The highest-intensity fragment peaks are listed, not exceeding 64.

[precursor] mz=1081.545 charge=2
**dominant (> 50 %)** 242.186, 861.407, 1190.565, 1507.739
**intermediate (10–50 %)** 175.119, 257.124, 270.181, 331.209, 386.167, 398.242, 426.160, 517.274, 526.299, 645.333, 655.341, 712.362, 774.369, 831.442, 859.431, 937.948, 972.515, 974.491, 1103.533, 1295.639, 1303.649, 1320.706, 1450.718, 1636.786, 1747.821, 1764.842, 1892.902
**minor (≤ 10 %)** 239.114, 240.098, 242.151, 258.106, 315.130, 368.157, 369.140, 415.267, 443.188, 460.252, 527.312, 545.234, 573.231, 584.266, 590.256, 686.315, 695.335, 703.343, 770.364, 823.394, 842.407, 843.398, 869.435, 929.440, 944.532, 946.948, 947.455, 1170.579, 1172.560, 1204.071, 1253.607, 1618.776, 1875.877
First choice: [Carbamidomethyl]-VLQQEGFISEISEQGEGVR
ID confidence: 55%
Other possibilities: n/a
Assigned peaks: y1+ = 175.119; int. QE-H2O = 240.098; int. LQ = 242.151; a2+ = 242.186; int. QQ = 257.124; int. QE = 258.106; b2+ = 270.181; int. QEG = 315.130; y3+ = 331.209; int. QQE-H2O = 368.157; int. QQE = 386.167; b3+ = 398.242; int. QQEG = 443.188; y4+ = 460.252; y5+ = 517.274; b4+ = 526.299; y6+ = 645.333; b5+ = 655.341; b6-NH3+ = 695.335; b6+ = 712.362; y7+ = 774.369; a7+ = 831.442; b7-NH3+ = 842.407; y8-H2O+ = 843.398; b7+ = 859.431; y8+ = 861.407; y17-H2O++ = 937.948; y17++ = 946.948; y17++ isotope = 947.455; b8+ = 972.515; y9+ = 974.491; y10+ = 1103.533; b10-H2O+ = 1170.579; y11-H2O+ = 1172.560; y11+ = 1190.565; y12+ = 1303.649; y13+ = 1450.718; y14+ = 1507.739; y15-H2O+ = 1618.776; y15+ = 1636.786; y16-NH3+ = 1747.821; y16+ = 1764.842; y17-NH3+ = 1875.877; y17+ = 1892.902

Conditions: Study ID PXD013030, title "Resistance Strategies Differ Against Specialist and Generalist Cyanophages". The digestion used trypsin. Instrument = Q Exactive; fragmentation = HCD.